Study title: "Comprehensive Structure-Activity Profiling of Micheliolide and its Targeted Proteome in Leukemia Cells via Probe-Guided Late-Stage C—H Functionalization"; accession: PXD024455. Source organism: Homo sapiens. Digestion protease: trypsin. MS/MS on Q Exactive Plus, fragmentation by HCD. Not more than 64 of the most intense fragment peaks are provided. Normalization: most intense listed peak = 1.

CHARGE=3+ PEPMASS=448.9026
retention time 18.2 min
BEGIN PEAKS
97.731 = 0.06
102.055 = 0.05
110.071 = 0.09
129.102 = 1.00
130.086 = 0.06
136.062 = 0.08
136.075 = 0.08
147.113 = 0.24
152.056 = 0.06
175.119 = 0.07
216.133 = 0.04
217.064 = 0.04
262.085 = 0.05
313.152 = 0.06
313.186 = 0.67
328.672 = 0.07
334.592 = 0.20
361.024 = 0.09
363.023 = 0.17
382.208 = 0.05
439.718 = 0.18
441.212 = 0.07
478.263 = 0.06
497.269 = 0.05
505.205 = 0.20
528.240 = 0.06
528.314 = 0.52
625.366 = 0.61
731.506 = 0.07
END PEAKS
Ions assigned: y1 +K (147.11), y4++ +GNL (216.13), y5 +P (528.31), y6 +P (625.37), y6++ (313.19), y9++ +DSK (478.26), b2 +M[Oxidation]N (262.09), b4 +KD (505.21), y1-H2O (129.10), y1-NH3 (130.09), b5-CH4SO (528.24), internal PGNL (382.21)
Putative IDs: {"M[Oxidation]NKDSKPPGNLK": "99%"}
Mods: oxidation on M1; Calculated monoisotopic mass: 1343.6867 Da; Error: -0.6 ppm; Intensity explained: 70%; Bonds covered: 7 of 11; Source protein: DNA-dependent protein kinase catalytic subunit (PRKDC, P78527)